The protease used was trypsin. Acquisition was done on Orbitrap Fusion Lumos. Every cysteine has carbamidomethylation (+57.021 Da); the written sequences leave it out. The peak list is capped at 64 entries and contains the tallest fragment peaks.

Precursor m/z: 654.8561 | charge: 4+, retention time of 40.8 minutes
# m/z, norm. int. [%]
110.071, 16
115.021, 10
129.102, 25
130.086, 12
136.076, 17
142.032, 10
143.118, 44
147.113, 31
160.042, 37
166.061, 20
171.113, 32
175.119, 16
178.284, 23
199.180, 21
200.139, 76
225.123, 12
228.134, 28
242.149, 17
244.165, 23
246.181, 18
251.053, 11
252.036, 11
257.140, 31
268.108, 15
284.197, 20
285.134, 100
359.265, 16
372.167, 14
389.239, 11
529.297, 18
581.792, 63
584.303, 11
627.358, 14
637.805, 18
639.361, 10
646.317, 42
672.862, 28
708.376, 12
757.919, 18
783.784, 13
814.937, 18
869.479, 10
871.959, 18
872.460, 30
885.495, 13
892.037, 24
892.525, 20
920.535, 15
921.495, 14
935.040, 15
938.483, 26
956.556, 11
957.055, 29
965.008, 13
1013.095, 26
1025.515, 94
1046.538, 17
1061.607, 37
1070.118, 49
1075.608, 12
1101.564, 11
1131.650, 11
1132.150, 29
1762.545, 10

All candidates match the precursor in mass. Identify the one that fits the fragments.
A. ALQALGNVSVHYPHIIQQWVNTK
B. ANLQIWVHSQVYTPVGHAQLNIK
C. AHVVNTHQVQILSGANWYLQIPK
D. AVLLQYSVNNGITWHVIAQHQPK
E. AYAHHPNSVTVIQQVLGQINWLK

D, peptide AVLLQYSVNNGITWHVIAQHQPK. b and y ions matched in the spectrum: 2 for A, 2 for B, 2 for C, 14 for D and 1 for E.

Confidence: 99%
Ion assignments: y1 at 147.113, y2 at 244.165, y6 at 708.376, y8 at 920.535, y9^2+ at 529.297, y11^2+ at 672.862, y13^2+ at 757.919, y14^2+ at 814.937, y15^2+ at 871.959, y16^2+ at 921.495, y17^2+ at 965.008, y18^2+ at 1046.538, b2 at 171.113, b3 at 284.197, y1-H2O at 129.102, y1-NH3 at 130.086, y19-H2O^2+ at 1101.564, a2 at 143.118, imm(H) at 110.071, imm(Y) at 136.076, y15^2+ M+1 at 872.460